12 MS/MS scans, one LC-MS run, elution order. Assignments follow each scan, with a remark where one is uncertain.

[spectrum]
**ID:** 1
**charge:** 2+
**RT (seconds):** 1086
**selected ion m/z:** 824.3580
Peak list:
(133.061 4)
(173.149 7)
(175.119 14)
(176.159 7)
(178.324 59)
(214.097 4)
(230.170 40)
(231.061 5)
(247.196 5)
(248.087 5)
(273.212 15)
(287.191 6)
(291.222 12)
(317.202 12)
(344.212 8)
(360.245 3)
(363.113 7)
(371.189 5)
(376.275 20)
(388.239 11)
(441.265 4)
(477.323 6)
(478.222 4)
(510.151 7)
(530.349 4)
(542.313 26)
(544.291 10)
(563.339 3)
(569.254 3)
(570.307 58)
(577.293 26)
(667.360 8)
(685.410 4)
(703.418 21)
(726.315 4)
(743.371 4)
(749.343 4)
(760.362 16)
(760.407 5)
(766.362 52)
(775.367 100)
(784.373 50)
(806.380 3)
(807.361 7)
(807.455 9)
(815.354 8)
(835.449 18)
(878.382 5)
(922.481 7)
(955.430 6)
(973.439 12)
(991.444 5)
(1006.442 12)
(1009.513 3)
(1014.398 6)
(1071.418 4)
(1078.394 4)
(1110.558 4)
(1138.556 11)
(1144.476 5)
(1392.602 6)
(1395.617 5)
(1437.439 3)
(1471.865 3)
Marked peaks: y1 175.119, tag ion 230.170, b1 317.202, a2 360.245, b2 388.239, y4 478.222, b4-H3PO4 544.291, y5 577.293, y7 749.343, prec-H3PO4^2+ 775.367, prec-H2O^2+ 815.354, y8 878.382, b9-H3PO4 973.439, y10 1006.442, b9 1071.418
Best match: (tmt)-SASS(ph)GAEGDVSSER
Confidence in the match: moderate, 75%
Runners-up: (tmt)-SAS(ph)SGAEGDVSSER [very weak, 25%]
These differ only in where the modification sits.

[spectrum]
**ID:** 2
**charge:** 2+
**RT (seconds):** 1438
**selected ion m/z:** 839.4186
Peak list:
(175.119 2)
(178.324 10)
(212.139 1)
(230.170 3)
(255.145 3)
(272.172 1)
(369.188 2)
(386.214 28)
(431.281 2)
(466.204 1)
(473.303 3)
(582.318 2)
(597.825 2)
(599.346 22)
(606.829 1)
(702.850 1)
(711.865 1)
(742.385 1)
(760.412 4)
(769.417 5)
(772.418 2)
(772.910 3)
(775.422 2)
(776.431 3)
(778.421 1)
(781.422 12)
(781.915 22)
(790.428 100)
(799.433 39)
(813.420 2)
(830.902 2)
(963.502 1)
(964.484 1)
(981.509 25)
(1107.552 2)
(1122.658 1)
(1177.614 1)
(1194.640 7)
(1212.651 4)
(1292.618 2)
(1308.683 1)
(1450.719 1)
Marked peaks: y1 175.119, tag ion 230.170, y2-NH3 255.145, y2 272.172, y4-NH3 369.188, y4 386.214, b2 473.303, b10-H3PO4^2+ 597.825, b4-H3PO4 599.346, y7 742.385, prec-H3PO4^2+ 790.428, y8 813.420, prec-NH3^2+ 830.902, y10-H2O 963.502, y10-NH3 964.484, y10 981.509, y12-H3PO4 1107.552, b10-H3PO4 1194.640, b10 1292.618, b12-H3PO4 1308.683
Best match: (tmt)-SRGS(ph)PAAQLDGGPR
Confidence in the match: very strong, 99%

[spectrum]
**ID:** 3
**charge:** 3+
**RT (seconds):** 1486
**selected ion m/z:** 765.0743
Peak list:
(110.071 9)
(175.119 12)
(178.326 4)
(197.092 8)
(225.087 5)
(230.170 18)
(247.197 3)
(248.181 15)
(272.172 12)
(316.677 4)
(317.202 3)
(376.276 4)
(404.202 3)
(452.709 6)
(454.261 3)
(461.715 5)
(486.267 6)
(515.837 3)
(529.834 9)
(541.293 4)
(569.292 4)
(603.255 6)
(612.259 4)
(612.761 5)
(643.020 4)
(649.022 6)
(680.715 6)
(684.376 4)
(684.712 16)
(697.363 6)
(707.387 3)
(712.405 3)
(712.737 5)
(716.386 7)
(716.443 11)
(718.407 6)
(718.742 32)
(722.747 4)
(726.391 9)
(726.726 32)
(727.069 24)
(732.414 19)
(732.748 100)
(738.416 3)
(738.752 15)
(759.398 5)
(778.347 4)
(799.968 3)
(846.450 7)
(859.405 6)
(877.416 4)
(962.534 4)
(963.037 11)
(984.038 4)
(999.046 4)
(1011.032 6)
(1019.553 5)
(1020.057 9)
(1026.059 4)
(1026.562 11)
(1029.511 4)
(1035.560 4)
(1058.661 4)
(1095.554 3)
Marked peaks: y1 175.119, tag ion 230.170, y2 272.172, b1 317.202, b6^2+ 529.834, y11-H3PO4^2+ 569.292, prec-H3PO4^3+ 732.414, prec-NH3^3+ 759.398, b15-H3PO4^2+ 962.534, b6 1058.661
Best match: (tmt)-SVGK(tmt)VEPSSQSPGRS(ph)PR
Confidence in the match: weak, 60%
Runners-up: (tmt)-SVGK(tmt)VEPSSQS(ph)PGRSPR [very weak, 20%]
These differ only in where the modification sits.

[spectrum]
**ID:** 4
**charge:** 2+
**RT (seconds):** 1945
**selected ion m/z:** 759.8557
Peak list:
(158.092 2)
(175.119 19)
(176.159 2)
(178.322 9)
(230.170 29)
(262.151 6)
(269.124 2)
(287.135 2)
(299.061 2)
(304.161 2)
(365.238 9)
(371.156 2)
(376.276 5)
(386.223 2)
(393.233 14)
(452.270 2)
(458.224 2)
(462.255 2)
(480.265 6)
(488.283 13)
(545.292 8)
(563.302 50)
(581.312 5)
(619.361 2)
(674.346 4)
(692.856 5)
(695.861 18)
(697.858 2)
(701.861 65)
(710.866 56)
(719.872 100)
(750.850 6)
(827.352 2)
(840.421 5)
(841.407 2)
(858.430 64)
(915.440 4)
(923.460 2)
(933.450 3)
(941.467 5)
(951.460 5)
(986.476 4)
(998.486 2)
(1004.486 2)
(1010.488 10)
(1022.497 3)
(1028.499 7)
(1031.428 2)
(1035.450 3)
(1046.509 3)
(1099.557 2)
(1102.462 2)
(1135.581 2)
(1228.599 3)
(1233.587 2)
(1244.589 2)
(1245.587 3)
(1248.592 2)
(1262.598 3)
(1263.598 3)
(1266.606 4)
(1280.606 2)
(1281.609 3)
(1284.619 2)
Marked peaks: y1-NH3 158.092, y1 175.119, tag ion 230.170, y2-NH3 287.135, y2 304.161, a1 365.238, int(PSGE) 371.156, b1 393.233, a2 452.270, b2-H2O 462.255, b2 480.265, y4 488.283, b3-H3PO4 563.302, y6 674.346, prec-H3PO4^2+ 710.866, prec-H2O^2+ 750.850, b5-H2O 827.352, y8-H2O 840.421, y8-NH3 841.407, y8 858.430, b7-H3PO4 933.450, y9-H3PO4 941.467, b8-H3PO4 1004.486, y10-H3PO4 1028.499, b7 1031.428, b8 1102.462
Best match: (tmt)-YST(ph)PSGEALER
Confidence in the match: very strong, 98%

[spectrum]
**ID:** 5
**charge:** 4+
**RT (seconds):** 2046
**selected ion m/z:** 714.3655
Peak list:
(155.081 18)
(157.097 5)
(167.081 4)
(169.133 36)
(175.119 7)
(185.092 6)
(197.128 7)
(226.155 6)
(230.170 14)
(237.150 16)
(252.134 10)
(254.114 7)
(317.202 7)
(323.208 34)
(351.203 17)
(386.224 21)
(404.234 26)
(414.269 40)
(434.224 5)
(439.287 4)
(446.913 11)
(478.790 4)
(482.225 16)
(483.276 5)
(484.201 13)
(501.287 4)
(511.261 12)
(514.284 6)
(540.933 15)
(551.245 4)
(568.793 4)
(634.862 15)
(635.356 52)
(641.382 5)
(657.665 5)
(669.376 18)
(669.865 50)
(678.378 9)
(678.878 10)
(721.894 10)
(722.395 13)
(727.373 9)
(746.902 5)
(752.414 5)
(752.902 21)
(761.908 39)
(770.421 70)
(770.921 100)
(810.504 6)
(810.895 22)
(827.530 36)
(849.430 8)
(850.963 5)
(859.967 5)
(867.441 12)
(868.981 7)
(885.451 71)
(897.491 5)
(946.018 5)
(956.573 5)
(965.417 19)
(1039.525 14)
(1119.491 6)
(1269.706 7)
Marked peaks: y1 175.119, tag ion 230.170, int(PGP) 252.134, b1 317.202, int(PGPV) 351.203, b2-H2O 386.224, b2 404.234, y5^2+ 414.269, y6^2+ 478.790, b3-H2O 483.276, b3 501.287, y9^2+ 634.862, a5 641.382, b5 669.376, y10-NH3^2+ 669.865, y10^2+ 678.378, y10^2+ isotope 678.878, y11^2+ 721.894, y11^2+ isotope 722.395, b6-H3PO4 752.414, y12-NH3^2+ 761.908, y12^2+ 770.421, y12^2+ isotope 770.921, y5-NH3 810.504, y5 827.530, y14-NH3^2+ 859.967, b7-H3PO4 867.441, y6 956.573, b7 965.417, b9 1119.491
Best match: (tmt)-SSPPAT(ph)DPGPVPSSPSQEPPTK(tmt)R
Confidence in the match: strong, 85%
Runners-up: (tmt)-SSPPATDPGPVPS(ph)SPSQEPPTK(tmt)R [very weak, 10%]
These differ only in where the modification sits.

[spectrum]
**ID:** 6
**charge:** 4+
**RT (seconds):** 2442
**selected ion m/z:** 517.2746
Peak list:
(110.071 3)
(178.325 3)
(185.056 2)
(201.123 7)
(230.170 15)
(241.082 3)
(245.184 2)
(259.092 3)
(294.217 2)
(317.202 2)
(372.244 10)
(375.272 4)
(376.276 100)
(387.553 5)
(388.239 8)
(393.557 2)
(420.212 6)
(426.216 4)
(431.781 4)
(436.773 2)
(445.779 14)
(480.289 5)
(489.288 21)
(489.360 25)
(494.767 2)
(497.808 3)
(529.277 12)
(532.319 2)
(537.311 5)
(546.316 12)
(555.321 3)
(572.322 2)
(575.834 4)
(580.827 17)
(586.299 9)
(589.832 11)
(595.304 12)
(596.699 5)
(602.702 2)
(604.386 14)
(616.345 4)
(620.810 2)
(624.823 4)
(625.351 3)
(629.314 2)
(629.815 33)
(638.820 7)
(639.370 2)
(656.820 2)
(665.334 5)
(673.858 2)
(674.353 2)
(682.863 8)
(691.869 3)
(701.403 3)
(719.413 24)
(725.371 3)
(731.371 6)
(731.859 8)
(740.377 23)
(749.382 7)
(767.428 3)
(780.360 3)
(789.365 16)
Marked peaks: tag ion 230.170, y2^2+ 245.184, b1^2+ 294.217, b3-H3PO4^2+ 372.244, y1 376.276, b4-H3PO4^2+ 445.779, y2 489.360, b4^2+ 494.767, b5-H2O^2+ 529.277, b6-H3PO4^2+ 546.316, b6-H2O^2+ 586.299, b7-H3PO4^2+ 589.832, b6^2+ 595.304, y3 604.386, b8-H3PO4^2+ 625.351, b7-H2O^2+ 629.815, b7^2+ 638.820, b8-H2O^2+ 665.334, b9-H3PO4^2+ 682.863, y4-H2O 701.403, y4 719.413, b9^2+ 731.859, b10-H3PO4^2+ 740.377, b10-H2O^2+ 780.360, b10^2+ 789.365
Best match: (tmt)-K(tmt)SS(ph)FSNSADDIK(tmt)
Confidence in the match: weak, 60%
Runners-up: (tmt)-K(tmt)S(ph)SFSNSADDIK(tmt) [weak, 40%]
These differ only in where the modification sits.

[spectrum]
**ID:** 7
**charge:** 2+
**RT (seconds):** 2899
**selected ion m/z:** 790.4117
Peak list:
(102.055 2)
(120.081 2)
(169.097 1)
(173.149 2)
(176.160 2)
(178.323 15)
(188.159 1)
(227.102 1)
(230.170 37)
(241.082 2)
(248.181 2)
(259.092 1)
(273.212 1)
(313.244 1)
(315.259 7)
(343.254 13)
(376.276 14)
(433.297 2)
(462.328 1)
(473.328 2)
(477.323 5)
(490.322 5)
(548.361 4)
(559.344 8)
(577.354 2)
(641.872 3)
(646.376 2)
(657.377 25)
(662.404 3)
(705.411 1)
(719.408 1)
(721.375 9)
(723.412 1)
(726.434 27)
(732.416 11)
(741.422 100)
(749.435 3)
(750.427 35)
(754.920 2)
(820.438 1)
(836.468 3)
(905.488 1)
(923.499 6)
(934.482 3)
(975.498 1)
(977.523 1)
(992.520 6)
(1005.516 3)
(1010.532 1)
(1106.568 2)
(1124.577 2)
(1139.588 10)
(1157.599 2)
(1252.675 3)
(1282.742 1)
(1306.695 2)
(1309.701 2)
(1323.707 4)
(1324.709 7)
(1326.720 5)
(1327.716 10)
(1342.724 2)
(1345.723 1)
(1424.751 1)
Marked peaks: imm F 120.081, tag ion 230.170, a1 315.259, b1 343.254, y1 376.276, a2 462.328, y2 477.323, b2 490.322, y3 548.361, b3-H3PO4 559.344, b4-H3PO4 646.376, y4 662.404, prec-H3PO4^2+ 741.422, y5 749.435, b6-H3PO4 820.438, y6 836.468, y7-H2O 905.488, y7 923.499, b7-H3PO4 934.482, y8-H3PO4 992.520, b8-H3PO4 1005.516, b9-H3PO4 1106.568, y9-H3PO4 1139.588
Best match: (tmt)-LFS(ph)SSSNATK(tmt)
Confidence in the match: strong, 85%
Runners-up: (tmt)-LFSS(ph)SSNATK(tmt) [very weak, 15%]
These differ only in where the modification sits.

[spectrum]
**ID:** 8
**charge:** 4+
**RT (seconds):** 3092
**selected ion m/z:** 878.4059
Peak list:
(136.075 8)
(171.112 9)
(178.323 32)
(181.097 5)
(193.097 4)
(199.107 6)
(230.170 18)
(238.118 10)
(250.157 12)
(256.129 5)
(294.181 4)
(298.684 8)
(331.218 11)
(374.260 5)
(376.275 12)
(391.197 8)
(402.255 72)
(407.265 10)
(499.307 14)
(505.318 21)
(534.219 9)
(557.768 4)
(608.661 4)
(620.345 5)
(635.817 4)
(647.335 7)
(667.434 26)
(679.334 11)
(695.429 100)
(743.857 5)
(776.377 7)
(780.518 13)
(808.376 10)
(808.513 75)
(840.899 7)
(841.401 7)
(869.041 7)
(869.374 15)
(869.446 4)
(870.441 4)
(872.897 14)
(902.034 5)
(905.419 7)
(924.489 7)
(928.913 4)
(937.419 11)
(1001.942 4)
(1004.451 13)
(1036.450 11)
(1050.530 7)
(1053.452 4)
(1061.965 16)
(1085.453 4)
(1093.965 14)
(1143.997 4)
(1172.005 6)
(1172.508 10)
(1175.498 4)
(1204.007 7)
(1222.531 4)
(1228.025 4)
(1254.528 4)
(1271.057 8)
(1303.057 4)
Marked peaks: imm Y 136.075, int(PT-CO) 171.112, int(PT-H2O) 181.097, int(PT) 199.107, tag ion 230.170, int(PTG-H2O) 238.118, int(PTG) 256.129, int(PPV) 294.181, b1 331.218, a2 374.260, y1 376.275, b2 402.255, int(PPVL) 407.265, b3 499.307, y2 505.318, int(PTGYD) 534.219, y7^2+ 557.768, y3 620.345, y8^2+ 635.817, y9-CH4SO^2+ 647.335, a5 667.434, y9^2+ 679.334, b5 695.429, y10^2+ 743.857, y11-CH4SO^2+ 776.377, a6 780.518, y11^2+ 808.376, b6 808.513, y12-CH4SO^2+ 840.899, y12-CH4SO^2+ isotope 841.401, y5 870.441, y12^2+ 872.897, y13-CH4SO^2+ 905.419, y13-NH3^2+ 928.913, y13^2+ 937.419, y14^2+ 1001.942, y15-H3PO4^2+ 1036.450, y7-CH4SO 1050.530, y16-H3PO4^2+ 1093.965, y17-H3PO4^2+ 1175.498, y18-H3PO4^2+ 1204.007, y19-H3PO4^2+ 1254.528, y20-H3PO4^2+ 1303.057
Best match: (tmt)-TAPPVLPTGYDS(ph)EEEEESRPM(ox)SYDEK(tmt)
Confidence in the match: very strong, 99%

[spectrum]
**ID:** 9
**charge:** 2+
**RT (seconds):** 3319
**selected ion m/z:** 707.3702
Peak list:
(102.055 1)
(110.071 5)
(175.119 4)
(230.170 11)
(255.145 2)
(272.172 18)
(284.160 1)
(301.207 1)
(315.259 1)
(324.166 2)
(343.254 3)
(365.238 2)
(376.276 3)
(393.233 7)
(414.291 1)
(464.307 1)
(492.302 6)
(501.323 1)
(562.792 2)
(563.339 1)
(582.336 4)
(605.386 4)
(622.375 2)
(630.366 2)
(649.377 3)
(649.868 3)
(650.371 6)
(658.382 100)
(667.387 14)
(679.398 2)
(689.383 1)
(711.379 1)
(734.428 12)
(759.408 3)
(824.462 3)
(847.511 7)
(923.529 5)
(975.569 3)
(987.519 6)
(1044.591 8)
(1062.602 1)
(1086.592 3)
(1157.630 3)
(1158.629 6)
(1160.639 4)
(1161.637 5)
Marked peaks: imm E 102.055, y1 175.119, tag ion 230.170, y2-NH3 255.145, y2 272.172, a1 365.238, b1 393.233, a2 464.307, b2 492.302, y5-H3PO4 582.336, b3 605.386, prec-H3PO4^2+ 658.382, y6-H3PO4 711.379, b4 734.428, y7-H3PO4 824.462, b5 847.511, y8-H3PO4 923.529, b6 975.569, b7-H3PO4 1044.591
Best match: (tmt)-YVLELQS(ph)PR
Confidence in the match: very strong, 99%

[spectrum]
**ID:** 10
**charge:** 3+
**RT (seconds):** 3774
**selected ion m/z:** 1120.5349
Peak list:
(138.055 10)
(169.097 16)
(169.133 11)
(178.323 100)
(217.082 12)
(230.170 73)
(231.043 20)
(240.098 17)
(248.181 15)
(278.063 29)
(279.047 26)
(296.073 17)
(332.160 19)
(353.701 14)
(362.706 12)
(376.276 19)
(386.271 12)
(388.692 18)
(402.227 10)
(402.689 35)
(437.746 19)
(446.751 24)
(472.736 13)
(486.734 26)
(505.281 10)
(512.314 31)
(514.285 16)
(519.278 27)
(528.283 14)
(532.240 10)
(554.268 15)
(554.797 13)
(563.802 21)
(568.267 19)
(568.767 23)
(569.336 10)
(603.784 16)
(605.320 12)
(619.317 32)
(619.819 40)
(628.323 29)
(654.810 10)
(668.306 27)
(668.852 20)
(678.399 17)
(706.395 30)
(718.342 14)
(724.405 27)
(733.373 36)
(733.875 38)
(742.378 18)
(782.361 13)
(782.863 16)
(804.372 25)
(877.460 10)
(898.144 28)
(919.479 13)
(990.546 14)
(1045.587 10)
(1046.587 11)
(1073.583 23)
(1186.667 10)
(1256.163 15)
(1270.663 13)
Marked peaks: tag ion 230.170, y2-H2O 278.063, y2-NH3 279.047, y2 296.073, int(PAY) 332.160, b5-H3PO4^2+ 353.701, b1 386.271, b6-H3PO4^2+ 402.227, b5^2+ 402.689, b7-H3PO4^2+ 437.746, b7^2+ 486.734, b3-H3PO4 512.314, b8-H3PO4^2+ 519.278, int(PAYAE) 532.240, b9-H3PO4^2+ 554.797, b8^2+ 568.267, b8^2+ isotope 568.767, b4-H3PO4 569.336, b9^2+ 603.784, b10-H3PO4^2+ 619.317, b10-H3PO4^2+ isotope 619.819, b10^2+ 668.306, b11-H3PO4^2+ 668.852, b5-H3PO4 706.395, b12-H3PO4^2+ 733.373, b12-H3PO4^2+ isotope 733.875, b12^2+ 782.361, b12^2+ isotope 782.863, b5 804.372
Best match: (tmt)-RGS(ph)GHPAYAEVEPVGEK(tmt)EGFIVSEQC(mmts)
Confidence in the match: strong, 90%

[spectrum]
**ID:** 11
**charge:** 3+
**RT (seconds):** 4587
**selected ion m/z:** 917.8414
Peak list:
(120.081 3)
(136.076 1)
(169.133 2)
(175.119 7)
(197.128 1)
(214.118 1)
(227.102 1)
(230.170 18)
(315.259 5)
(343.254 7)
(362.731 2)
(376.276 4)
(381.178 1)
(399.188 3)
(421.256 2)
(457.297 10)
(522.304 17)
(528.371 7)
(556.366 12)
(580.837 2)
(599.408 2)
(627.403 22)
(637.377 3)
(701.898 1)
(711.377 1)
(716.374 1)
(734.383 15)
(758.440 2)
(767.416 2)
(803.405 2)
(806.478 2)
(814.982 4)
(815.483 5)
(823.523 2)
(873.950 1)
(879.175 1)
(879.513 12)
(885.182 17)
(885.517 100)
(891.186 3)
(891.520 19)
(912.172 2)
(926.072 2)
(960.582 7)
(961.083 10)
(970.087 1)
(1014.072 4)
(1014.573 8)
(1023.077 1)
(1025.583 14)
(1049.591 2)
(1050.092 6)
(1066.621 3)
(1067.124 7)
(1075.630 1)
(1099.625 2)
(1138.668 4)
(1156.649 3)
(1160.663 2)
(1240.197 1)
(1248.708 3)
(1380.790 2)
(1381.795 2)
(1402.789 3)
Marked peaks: imm F 120.081, int(PV-CO) 169.133, y1 175.119, int(PV) 197.128, int(NV) 214.118, tag ion 230.170, a1 315.259, b1 343.254, int(PVSD) 399.188, y3 421.256, b2 457.297, y4 522.304, a3 528.371, b3 556.366, y8-H3PO4^2+ 580.837, a4 599.408, b4 627.403, y9-H3PO4^2+ 637.377, y10-H3PO4^2+ 701.898, y6-H2O 716.374, y6 734.383, y11-H3PO4^2+ 758.440, y7-H3PO4 803.405, y12-H3PO4^2+ 814.982, y12-H3PO4^2+ isotope 815.483, b6 823.523, prec-H3PO4^3+ 885.182, prec-NH3^3+ 912.172, b13^2+ 926.072, b14-H3PO4^2+ 960.582, b14-H3PO4^2+ isotope 961.083, y16-H3PO4^2+ 1014.072, y16-H3PO4^2+ isotope 1014.573, b8 1025.583, b15-NH3^2+ 1049.591, b16-H3PO4^2+ 1066.621, b16-H3PO4^2+ isotope 1067.124, b9 1138.668, y8-H3PO4 1160.663, b11 1380.790, b11 isotope 1381.795, y10-H3PO4 1402.789
Best match: (tmt)-LNVAPVSDIIEIK(tmt)S(ph)PDTFVR
Confidence in the match: very strong, 99%

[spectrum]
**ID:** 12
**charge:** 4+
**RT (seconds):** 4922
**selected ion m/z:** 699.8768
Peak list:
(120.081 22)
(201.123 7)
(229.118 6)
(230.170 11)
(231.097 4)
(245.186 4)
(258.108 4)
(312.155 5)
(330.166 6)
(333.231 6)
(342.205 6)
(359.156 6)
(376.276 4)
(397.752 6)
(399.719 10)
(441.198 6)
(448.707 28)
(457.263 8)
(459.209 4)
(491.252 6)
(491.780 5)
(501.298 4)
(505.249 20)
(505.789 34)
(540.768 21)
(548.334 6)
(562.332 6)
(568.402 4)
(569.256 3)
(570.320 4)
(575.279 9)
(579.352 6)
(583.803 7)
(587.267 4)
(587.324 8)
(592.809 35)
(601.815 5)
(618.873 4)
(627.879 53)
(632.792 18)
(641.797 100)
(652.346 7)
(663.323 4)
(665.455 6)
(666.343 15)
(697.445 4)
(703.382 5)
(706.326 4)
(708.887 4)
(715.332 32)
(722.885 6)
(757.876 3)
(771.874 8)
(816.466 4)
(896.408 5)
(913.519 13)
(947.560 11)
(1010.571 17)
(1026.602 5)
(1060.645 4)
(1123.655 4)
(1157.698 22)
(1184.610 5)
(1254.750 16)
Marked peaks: imm F 120.081, int(LD-CO) 201.123, int(LD) 229.118, tag ion 230.170, int(ET) 231.097, y2 245.186, int(TDL-H2O) 312.155, int(TDL) 330.166, y3-H2O 342.205, b5-H3PO4^2+ 399.719, b5^2+ 448.707, int(ETDL) 459.209, b7-H3PO4^2+ 491.780, b2 501.298, b6^2+ 505.249, b7^2+ 540.768, int(PIK(tmt)) 568.402, b3-H3PO4 570.320, b8-H2O^2+ 575.279, y8^2+ 579.352, b9-H3PO4^2+ 592.809, y9-H2O^2+ 618.873, y9^2+ 627.879, b9-H2O^2+ 632.792, b9^2+ 641.797, int(PPIK(tmt)) 665.455, b10-H3PO4^2+ 666.343, int(PIK(tmt)E) 697.445, int(K(tmt)ETD) 703.382, b10-H2O^2+ 706.326, b10^2+ 715.332, b11-H3PO4^2+ 722.885, b11^2+ 771.874, b5 896.408, int(PIK(tmt)ETD) 913.519, y6 947.560, y7 1060.645, y8 1157.698, b9-H3PO4 1184.610, y9 1254.750
Best match: (tmt)-RDS(ph)LDLASDFLPPIK(tmt)ETDLL
Confidence in the match: very strong, 99%

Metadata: Sampled organism(s): Mus musculus. The study asks how the natural compound Corylin delays aging in mice, using proteome, phosphoproteome and lysine acetylome profiling of quadriceps, kidney and liver from male and female mice. Young, aged, and aged Corylin-treated mice are compared, with samples multiplexed by TMT 10-plex labeling alongside a pooled reference channel. These runs are the phosphoproteome part. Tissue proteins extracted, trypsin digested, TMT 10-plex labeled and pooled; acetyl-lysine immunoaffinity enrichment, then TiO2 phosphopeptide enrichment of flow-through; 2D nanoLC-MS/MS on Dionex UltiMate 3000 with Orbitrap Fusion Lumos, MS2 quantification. The peptides come from proteins digested with trypsin. Note that the instrument was Orbitrap Fusion Lumos.